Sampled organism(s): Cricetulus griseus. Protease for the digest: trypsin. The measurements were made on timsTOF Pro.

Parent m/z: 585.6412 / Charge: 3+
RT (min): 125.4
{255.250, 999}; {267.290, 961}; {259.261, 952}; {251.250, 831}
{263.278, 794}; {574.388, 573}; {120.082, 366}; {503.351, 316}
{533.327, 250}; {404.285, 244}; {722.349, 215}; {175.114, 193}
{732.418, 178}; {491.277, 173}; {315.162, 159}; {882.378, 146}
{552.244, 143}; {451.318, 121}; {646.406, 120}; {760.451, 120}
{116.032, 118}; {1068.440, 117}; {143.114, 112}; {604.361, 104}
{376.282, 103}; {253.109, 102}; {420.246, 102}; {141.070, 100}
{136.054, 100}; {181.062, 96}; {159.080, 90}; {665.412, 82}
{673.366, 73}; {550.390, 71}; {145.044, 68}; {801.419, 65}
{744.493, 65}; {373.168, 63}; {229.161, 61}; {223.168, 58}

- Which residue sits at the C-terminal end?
  That is arginine (R).

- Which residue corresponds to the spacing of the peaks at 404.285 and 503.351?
  The residue matching the gap of 99.066 is valine (V), residue mass 99.068.

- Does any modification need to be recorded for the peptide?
  Yes, namely a TMTpro tag on the N-terminus and carbamidomethylation on C7.

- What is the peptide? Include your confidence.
  1. [+304.2071]-VVAIGEC[+57.0215]GLDFDR (0.99)

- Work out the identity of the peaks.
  {"Imm-F": 120.082, "b1": 404.285, "b2": 503.351, "y4": 552.244, "b3": 574.388, "y6": 722.349, "b5": 744.493, "y7": 882.378, "y9": 1068.440}